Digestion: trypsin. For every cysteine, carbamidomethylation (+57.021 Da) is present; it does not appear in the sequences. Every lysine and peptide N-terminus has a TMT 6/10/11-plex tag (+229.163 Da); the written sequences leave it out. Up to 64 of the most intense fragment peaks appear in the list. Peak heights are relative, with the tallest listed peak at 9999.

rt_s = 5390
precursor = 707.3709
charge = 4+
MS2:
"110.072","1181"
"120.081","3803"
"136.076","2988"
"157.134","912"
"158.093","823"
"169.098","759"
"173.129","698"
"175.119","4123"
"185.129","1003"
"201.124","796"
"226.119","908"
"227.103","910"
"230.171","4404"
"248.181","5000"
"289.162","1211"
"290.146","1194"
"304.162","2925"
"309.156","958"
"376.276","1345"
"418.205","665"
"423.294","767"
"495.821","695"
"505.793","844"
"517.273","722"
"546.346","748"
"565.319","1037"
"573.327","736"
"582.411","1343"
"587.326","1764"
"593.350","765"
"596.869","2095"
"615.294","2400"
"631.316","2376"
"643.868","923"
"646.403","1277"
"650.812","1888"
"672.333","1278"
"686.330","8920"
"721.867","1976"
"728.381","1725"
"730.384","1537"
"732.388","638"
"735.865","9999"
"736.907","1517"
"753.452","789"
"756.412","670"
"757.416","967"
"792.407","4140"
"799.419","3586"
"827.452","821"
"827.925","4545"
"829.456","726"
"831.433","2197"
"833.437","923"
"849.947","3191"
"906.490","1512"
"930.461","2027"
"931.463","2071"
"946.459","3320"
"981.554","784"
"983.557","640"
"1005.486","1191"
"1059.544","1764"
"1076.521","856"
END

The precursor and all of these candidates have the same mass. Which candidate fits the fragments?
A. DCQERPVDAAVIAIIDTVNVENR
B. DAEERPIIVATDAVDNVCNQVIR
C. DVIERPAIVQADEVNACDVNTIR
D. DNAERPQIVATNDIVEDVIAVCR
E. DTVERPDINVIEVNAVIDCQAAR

Answer: A

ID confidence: 99%
Interpreted peaks: b11++ at 735.865; b10++ at 686.330; b13++ at 827.925; cleaved tag at 230.171; b12++ at 792.407; y1 at 175.119; y8 at 946.459; b8++ at 615.294; y5 at 631.316; y7 at 831.433; b9++ at 650.812; y9 at 1059.544; y6 at 730.384; y17++ at 906.490; y2 at 289.162; internal IA at 185.129; internal IA-CO at 157.134; y1-NH3 at 158.093; internal TV at 201.124; y4 at 517.273; internal TV-CO at 173.129; y3 at 418.205